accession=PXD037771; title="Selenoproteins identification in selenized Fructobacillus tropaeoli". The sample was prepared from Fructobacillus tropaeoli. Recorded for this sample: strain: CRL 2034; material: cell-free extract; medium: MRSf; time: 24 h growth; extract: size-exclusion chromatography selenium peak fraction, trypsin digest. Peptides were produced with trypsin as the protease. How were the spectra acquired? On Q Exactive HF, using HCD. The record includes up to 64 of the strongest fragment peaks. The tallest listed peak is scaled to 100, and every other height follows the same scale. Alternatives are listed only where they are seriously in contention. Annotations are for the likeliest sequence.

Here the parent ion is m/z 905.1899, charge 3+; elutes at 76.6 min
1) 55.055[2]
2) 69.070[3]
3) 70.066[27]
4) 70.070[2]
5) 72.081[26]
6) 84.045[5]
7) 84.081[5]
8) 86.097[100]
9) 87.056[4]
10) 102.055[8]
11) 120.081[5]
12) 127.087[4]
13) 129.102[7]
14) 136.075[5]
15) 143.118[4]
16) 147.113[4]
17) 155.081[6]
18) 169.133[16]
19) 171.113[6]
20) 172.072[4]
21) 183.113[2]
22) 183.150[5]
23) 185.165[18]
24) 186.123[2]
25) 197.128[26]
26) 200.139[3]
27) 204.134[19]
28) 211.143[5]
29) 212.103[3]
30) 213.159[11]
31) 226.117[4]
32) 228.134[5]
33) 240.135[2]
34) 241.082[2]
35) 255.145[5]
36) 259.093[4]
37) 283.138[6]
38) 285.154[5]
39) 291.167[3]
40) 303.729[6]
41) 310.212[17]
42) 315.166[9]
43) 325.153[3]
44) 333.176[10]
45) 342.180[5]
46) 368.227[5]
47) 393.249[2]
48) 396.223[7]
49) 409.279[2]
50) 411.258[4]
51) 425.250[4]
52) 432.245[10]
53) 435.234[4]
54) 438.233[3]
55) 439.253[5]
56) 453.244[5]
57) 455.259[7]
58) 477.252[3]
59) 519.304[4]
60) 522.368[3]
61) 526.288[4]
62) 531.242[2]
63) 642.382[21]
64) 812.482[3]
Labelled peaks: 70.066: imm. P; 72.081: imm. V; 84.045: imm. E-H2O; 84.081: imm. K-NH3; 86.097: imm. L/I; 87.056: imm. N; 102.055: imm. E; 127.087: int(GP-CO); 129.102: y1-H2O; 143.118: int(AV-CO); 147.113: y1; 155.081: int(GP); 169.133: int(VP-CO); 171.113: int(AV); 172.072: int(GN); 183.150: int(LP-CO); 185.165: a2; 186.123: y2-H2O; 197.128: int(VP); 200.139: int(NI-CO); 204.134: y2; 211.143: int(LP); 212.103: int(GPG); 213.159: b2; 226.117: int(PGA); 228.134: int(NI); 283.138: int(GPGA); 285.154: int(LGN); 310.212: b3; 315.166: y3-H2O; 333.176: y3; 342.180: int(GLGN); 396.223: int(PGAGL); 409.279: b4; 411.258: int(PVIT); 432.245: y4; 439.253: int(PIVE); 519.304: y11++; 522.368: b5; 526.288: int(PVITD); 642.382: y6; 812.482: y8
Potential peptides:
1. LVPVITDGSAVLGLGNIGPGAGLPIVEGK	0.90
Mods: none; Calculated mass: 2712.5426 Da; Precursor mass error: +2.0 ppm; Cleavages seen: 11 of 28; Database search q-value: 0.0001; Source protein: Malic enzyme (SfcA) (R53137_KAKDMLNK_00193, A0ABM9MMW9); Location: 63-91; Precursor neutral mass: 2712.548 Da; Residues the ladder does not order: L1-V2, T6-G18, P19-A21, G22-L23, P24-I25